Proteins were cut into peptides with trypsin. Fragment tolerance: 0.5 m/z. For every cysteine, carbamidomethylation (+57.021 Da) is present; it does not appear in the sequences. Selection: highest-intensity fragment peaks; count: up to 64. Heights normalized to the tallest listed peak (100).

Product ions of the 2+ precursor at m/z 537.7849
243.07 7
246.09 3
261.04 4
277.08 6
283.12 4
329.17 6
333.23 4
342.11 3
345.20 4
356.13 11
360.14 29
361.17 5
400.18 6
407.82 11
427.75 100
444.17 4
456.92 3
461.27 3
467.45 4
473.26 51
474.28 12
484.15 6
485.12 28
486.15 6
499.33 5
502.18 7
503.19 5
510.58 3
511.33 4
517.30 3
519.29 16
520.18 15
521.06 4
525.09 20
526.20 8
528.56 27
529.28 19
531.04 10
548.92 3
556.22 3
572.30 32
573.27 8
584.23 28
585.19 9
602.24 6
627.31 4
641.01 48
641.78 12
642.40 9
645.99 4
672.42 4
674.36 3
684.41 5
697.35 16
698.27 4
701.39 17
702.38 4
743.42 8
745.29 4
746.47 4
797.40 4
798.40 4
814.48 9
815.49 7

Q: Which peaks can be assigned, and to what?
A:
- 246.09: y2
- 360.14: y3
- 473.26: y4
- 572.30: y5
- 701.39: y6
- 814.48: y7
- 407.82: y7^2
- 261.04: b2
- 602.24: b5
- 797.40: y7-NH3
- 243.07: b2-H2O
- 356.13: b3-H2O
- 485.12: b4-H2O
- 584.23: b5-H2O
- 697.35: b6-H2O
- 528.56: prec-H2O^2
- 361.17: y3 13C
- 474.28: y4 13C
- 486.15: b4-H2O 13C
- 573.27: y5 13C
- 585.19: b5-H2O 13C
- 698.27: b6-H2O 13C
- 702.38: y6 13C

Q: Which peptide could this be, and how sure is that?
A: EMLEVINAR
Assignment confidence: 99%
Competing matches: -

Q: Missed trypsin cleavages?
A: No.